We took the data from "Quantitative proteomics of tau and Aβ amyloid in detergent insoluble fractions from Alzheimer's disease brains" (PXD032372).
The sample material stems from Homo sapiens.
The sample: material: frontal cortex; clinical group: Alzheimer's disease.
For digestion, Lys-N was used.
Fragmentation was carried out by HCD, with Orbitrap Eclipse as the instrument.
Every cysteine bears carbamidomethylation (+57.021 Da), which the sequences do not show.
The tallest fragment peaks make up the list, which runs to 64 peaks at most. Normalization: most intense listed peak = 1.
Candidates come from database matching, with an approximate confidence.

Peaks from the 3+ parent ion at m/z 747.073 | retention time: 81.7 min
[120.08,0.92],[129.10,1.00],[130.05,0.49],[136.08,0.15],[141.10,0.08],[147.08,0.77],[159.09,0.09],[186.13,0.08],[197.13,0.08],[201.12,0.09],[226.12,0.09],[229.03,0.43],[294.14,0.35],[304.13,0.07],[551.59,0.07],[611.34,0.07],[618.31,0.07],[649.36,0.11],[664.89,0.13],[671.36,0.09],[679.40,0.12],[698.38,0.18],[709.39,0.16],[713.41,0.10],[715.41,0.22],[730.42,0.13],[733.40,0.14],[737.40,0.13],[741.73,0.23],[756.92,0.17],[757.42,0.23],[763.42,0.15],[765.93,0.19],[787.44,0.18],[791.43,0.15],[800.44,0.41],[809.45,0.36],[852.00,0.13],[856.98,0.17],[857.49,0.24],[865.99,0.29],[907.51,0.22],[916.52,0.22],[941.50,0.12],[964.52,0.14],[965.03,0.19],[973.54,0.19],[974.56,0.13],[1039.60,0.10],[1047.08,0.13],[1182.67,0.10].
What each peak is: immonium F at 120.08 | y1-NH3+ at 130.05 | y1+ at 147.08 | int. SL at 201.12 | y2+ at 294.14 | b11++ at 664.89 | b12++ at 715.41 | b13-NH3++ at 757.42 | b13++ at 765.93 | b14-H2O++ at 800.44 | b14++ at 809.45 | b15-H2O++ at 856.98 | b15-NH3++ at 857.49 | b15++ at 865.99 | b16-H2O++ at 907.51 | b16++ at 916.52 | b17-NH3++ at 965.03 | b17++ at 973.54 | b18++ at 1047.08
Rank 1: KIQKDRLVAEFTTSLTNFQ
Chance of being right: 90%
Elemental formula: C100H163N27O31; From protein: Syntaxin-7 (STX7, O15400); Neutral mass: 2238.197 Da